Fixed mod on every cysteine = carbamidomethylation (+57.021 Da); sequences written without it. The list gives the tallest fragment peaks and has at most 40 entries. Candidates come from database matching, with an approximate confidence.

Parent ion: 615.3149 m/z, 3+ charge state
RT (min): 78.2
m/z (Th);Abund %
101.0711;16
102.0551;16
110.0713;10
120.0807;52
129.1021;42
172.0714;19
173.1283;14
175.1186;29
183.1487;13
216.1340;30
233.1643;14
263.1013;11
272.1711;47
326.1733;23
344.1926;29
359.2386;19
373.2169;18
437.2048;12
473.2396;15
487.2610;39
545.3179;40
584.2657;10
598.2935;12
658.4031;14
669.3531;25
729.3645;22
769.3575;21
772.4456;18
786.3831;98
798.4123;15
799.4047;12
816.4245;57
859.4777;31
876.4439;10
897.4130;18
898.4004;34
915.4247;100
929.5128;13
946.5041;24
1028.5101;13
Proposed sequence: SKQPLDFIEGNQNTPR
Match confidence: 99%
Backbone bonds with an ion: 11 of 15; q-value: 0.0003; Protein's organism: Mus musculus; Residues whose order the peaks leave open: S1-K2, P4-D6, N11-Q12
Peaks accounted for:
m/z 175.12: y1
m/z 272.17: y2
m/z 373.22: y3
m/z 487.26: y4
m/z 729.36: y6
m/z 786.38: y7
m/z 915.42: y8
m/z 1028.51: y9
m/z 216.13: b2
m/z 344.19: b3
m/z 669.35: b6
m/z 816.42: b7
m/z 929.51: b8
m/z 598.29: y5-NH3
m/z 769.36: y7-NH3
m/z 897.41: y8-H2O
m/z 898.40: y8-NH3
m/z 798.41: b7-H2O
m/z 799.40: b7-NH3
m/z 263.10: int. DF
m/z 326.17: int. PLD
m/z 473.24: int. PLDF
m/z 101.07: Imm-Q
m/z 102.06: Imm-E
m/z 120.08: Imm-F
Probably mixed in: GNNSSNIWALR, charge 2, m/z 616.31; its peaks: b2 172.07, y3 359.24, y4 545.32, y5 658.40, y6 772.45, y7 859.48, y8 946.50

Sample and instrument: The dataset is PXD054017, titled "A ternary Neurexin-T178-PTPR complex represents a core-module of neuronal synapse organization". The study covers Mus musculus and Rattus norvegicus. Experimental condition: material: brain membrane fraction; treatment: none (input membranes); method: Q Exactive HF-X, HCD top25. Proteolysis: trypsin. Fragmentation was done with HCD.